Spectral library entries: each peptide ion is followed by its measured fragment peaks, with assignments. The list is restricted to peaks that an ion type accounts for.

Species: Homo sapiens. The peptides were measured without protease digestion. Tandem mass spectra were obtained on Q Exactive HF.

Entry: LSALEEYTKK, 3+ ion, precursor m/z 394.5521
84.045 2 immonium E-H2O
84.082 5 immonium K-NH3
86.097 100 immonium L/I
102.056 5 immonium E
129.103 13 y1-H2O
130.087 3 y1-NH3
131.082 20 internal SA-CO
136.076 7 immonium Y
147.113 5 y1
157.134 18 internal AL-CO
159.077 13 internal SA
173.129 11 a2
183.113 3 b2-H2O
185.129 7 internal AL
201.124 7 b2
212.140 1 internal TK-H2O
215.140 6 internal LE-CO
230.150 8 internal TK
243.134 6 internal LE
254.150 4 b3-H2O
257.198 1 y2-H2O
259.093 3 internal EE
265.119 1 internal YT
272.161 5 b3
275.208 6 y2
372.178 2 internal LEE
376.256 7 y3
401.205 2 internal SALE
404.148 1 internal EEY-H2O
422.157 2 internal EEY
521.309 1 y4-H2O
523.205 2 internal EEYT
539.321 10 y4
650.352 5 y5-H2O
668.363 20 y5
779.395 17 y6-H2O
797.406 50 y6
892.479 3 y7-H2O
910.490 47 y7
1068.558 12 y9
Reliability: 99%

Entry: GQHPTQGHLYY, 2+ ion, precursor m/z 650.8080
101.072 17 immonium Q
110.072 40 immonium H
136.076 59 immonium Y
169.061 7 b2-NH3
182.083 5 y1
186.088 7 b2
305.136 32 b3-H2O
323.147 28 b3
345.146 9 y2
634.333 12 internal PTQGHL
706.327 7 b7
815.395 44 a8
843.395 100 b8
928.477 21 a9
956.475 41 b9
978.466 26 y8
Reliability: 99%